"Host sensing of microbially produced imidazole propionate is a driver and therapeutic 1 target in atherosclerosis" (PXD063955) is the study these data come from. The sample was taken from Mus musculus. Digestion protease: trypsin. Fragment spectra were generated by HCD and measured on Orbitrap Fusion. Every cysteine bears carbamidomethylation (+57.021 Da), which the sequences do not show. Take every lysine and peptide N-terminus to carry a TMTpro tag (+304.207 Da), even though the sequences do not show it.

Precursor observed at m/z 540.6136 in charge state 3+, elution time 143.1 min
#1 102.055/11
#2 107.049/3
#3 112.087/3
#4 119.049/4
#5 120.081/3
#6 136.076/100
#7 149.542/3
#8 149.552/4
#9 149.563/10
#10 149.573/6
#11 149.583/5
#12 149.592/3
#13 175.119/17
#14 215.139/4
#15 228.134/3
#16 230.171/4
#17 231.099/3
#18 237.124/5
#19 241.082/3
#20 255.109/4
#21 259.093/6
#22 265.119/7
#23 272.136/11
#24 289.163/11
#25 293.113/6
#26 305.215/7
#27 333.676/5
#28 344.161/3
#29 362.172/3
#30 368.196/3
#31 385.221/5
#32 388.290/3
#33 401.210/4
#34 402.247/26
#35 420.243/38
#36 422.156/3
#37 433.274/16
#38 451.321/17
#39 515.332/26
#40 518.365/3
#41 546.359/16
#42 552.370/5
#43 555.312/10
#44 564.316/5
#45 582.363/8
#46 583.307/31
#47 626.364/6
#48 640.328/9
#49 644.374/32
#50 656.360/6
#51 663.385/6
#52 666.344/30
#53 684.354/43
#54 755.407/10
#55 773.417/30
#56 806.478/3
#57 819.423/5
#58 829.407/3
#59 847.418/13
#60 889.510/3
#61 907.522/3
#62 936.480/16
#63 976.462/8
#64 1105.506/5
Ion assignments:
* 102.055 = Imm-E
* 112.087 = Imm-R-NH3
* 136.076 = Imm-Y
* 175.119 = y1
* 228.134 = internal-LN
* 231.099 = internal-EE-CO
* 237.124 = internal-YT-CO
* 241.082 = internal-EE-H2O
* 259.093 = internal-EE
* 265.119 = internal-YT
* 272.136 = y2-NH3
* 289.163 = y2
* 293.113 = internal-YE
* 305.215 = whole tag
* 385.221 = y3-NH3
* 402.247 = y3
* 420.243 = b1
* 422.156 = internal-YEE
* 515.332 = y4
* 555.312 = a2
* 583.307 = b2
* 626.364 = y5-H2O
* 644.374 = y5
* 656.360 = a3
* 666.344 = b3-H2O
* 684.354 = b3
* 755.407 = y6-H2O
* 773.417 = y6
* 819.423 = a4
* 829.407 = b4-H2O
* 847.418 = b4
* 936.480 = y7
* 976.462 = b5
* 1105.506 = b6
Candidates:
- DYTYEELLNR (confidence 99%)
Mods: only the fixed ones
Formula: C66[13C]7H111N15[15N]2O24
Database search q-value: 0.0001
Protein match: Eukaryotic translation initiation factor 2 subunit 2 (Eif2s2, Q99L45)
Residues: 171-180
Organism: Mus musculus